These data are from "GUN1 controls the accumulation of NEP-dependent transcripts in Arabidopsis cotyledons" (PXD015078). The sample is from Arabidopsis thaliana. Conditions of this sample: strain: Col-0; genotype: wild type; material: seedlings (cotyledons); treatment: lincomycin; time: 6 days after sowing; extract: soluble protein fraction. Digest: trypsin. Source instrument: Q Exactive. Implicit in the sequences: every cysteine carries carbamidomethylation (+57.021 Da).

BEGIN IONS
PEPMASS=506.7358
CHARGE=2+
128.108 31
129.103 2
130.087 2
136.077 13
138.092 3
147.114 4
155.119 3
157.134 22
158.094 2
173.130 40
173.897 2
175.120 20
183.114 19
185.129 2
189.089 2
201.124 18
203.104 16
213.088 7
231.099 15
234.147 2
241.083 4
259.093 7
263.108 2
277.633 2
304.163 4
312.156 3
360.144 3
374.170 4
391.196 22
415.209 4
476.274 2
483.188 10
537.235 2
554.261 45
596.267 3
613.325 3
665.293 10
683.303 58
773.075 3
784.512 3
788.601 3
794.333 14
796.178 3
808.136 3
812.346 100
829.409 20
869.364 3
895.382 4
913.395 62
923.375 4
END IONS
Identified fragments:
ion	m/z
y1	175.120
y2	304.163
y3	391.196
y4	554.261
y4++	277.633
y5	683.303
y6	812.346
y7	913.395
b2	201.124
y1-NH3	158.094
y3-NH3	374.170
y4-NH3	537.235
y5-H2O	665.293
y6-H2O	794.333
y7-H2O	895.382
b2-H2O	183.114
b3-H2O	312.156
a2	173.130
internal TE-CO	203.104
internal TE-H2O	213.088
internal TE	231.099
internal EE-H2O	241.083
internal EE	259.093
internal TEE	360.144
immonium Y	136.077
Suggested sequence: VTEEYSER
Estimated confidence: near certain
Next best: n/a
Modified residues: none; Calculated mass: 1011.4509 Da; Mass error: +6.1 ppm; Intensity explained: 78%; Bonds covered: 7 of 7; Residues the ladder does not order: none